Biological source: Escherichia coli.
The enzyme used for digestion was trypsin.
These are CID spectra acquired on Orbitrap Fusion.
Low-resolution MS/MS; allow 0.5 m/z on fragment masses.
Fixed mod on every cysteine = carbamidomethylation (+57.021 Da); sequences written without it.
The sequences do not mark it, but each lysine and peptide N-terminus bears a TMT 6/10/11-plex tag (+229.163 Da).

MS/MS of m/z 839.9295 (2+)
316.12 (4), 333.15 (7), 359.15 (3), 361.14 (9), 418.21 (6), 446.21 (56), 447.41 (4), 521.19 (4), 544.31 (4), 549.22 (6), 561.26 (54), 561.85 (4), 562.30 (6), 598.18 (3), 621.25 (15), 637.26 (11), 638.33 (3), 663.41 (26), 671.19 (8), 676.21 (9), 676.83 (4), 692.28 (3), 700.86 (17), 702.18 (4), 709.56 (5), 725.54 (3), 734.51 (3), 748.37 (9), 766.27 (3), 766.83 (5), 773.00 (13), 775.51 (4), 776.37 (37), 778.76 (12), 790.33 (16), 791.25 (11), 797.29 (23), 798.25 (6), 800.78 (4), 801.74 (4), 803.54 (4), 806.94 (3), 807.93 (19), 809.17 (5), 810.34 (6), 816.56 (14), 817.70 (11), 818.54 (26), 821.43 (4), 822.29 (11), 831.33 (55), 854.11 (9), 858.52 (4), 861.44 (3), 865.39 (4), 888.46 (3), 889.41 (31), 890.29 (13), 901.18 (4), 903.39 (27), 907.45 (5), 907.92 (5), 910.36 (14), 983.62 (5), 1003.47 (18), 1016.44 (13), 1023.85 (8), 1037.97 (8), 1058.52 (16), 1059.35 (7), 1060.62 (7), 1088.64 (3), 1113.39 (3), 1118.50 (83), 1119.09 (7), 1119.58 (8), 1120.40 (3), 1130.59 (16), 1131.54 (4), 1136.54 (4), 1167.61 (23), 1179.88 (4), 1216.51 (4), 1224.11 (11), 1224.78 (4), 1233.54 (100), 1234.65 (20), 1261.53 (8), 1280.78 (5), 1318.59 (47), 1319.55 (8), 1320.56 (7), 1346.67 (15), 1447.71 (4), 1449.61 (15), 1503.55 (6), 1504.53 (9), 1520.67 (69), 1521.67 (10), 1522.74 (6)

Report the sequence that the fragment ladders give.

Precursor at m/z 839.9295 and 2+, hence neutral mass 1677.844 Da.

y series, C-terminal residue first, counted from water plus a proton (19.018):
y? 446.21: +427.19 = an unread stretch
y? 561.26: +115.05 = D
y? 676.21: +114.95 = D
y? 790.33: +114.12 = N
y? 903.39: +113.06 = L/I
y? 1016.44: +113.05 = L/I
y? 1130.59: +114.15 = N
y? 1261.53: +130.94 = M
y? 1318.59: +57.06 = G
Delta mass, final y ion to intact peptide (MH+): 360.26 = M with the terminal +229.16

b series, N-terminal residue first, counted from a proton (1.007):
b1 361.14: +360.13 = M with the terminal +229.16
b2 418.21: +57.07 = G
b3 549.22: +131.01 = M
b4 663.41: +114.19 = N
b5 776.37: +112.96 = L/I
b6 889.41: +113.04 = L/I
b7 1003.47: +114.06 = N
b8 1118.50: +115.03 = D
b9 1233.54: +115.04 = D
b10 1346.67: +113.13 = L/I
b11 1447.71: +101.04 = T
How far from the last b ion to MH+ minus water? 213.13 = a gap consistent with G + R, or N + V

These steps get as far as MGMNLLNDDLT[gap 213.13], leaving the gaps open. Any L could be I.

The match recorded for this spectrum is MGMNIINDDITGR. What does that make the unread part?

213.13 Da is GR, whose residues add up to 213.123.
The peptide's calculated mass is 1677.838 Da.

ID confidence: confident, 99%
Labelled peaks:
* 316.12 = y3-NH3
* 361.14 = b1
* 418.21 = b2
* 446.21 = y4
* 521.19 = a3
* 544.31 = y5-NH3
* 549.22 = b3
* 561.26 = y5
* 663.41 = b4
* 676.21 = y6
* 748.37 = a5
* 776.37 = b5
* 790.33 = y7
* 791.25 = y7 isotope
* 861.44 = a6
* 889.41 = b6
* 890.29 = b6 isotope
* 903.39 = y8
* 1003.47 = b7
* 1016.44 = y9
* 1118.50 = b8
* 1130.59 = y10
* 1131.54 = y10 isotope
* 1216.51 = b9-NH3
* 1233.54 = b9
* 1234.65 = b9 isotope
* 1261.53 = y11
* 1318.59 = y12
* 1319.55 = y12 isotope
* 1346.67 = b10
* 1447.71 = b11